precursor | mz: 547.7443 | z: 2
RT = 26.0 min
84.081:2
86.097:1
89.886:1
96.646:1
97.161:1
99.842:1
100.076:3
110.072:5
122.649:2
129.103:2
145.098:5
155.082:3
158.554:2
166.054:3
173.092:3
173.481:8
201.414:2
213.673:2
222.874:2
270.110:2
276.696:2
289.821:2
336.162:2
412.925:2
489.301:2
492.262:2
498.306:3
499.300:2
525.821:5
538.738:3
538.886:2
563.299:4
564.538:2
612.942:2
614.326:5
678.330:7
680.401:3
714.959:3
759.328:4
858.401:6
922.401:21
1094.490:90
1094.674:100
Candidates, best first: {"ATDEDARLGM[+15.9949]": "99%"}
Chemical formula: C42H71N13O19S | Calculated mass: 1093.4710 Da | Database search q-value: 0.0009 | From protein: RNA-binding protein 12 (RBM12, Q9NTZ6) | Taxon: Homo sapiens | Stretches of unproven order: A1-T2, D3-E4, L8-G9
Assigned peaks:
1094.49: precursor
922.40: y8
678.33: y6
858.40: y8-CH4SO
145.10: a2
614.33: y6-CH4SO
759.33: b7
563.30: y5
173.09: b2
538.74: precursor-H2O²⁺
166.05: y1
155.08: b2-H2O
336.16: y3
492.26: y4
270.11: b3-H2O
499.30: y5-CH4SO
86.10: Imm-L/I

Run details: The biological source of the sample is Homo sapiens. Conditions of this sample: run type: fraction series; strain: SK-N-MC expressing HLA-A*02:01; material: cells; health: Ewing sarcoma; treatment: untreated; extract: HLA class I peptides (bb7.2 immunoprecipitation); fraction: 4. A protease was not used on the sample before the peptides were measured. Run on Orbitrap Fusion.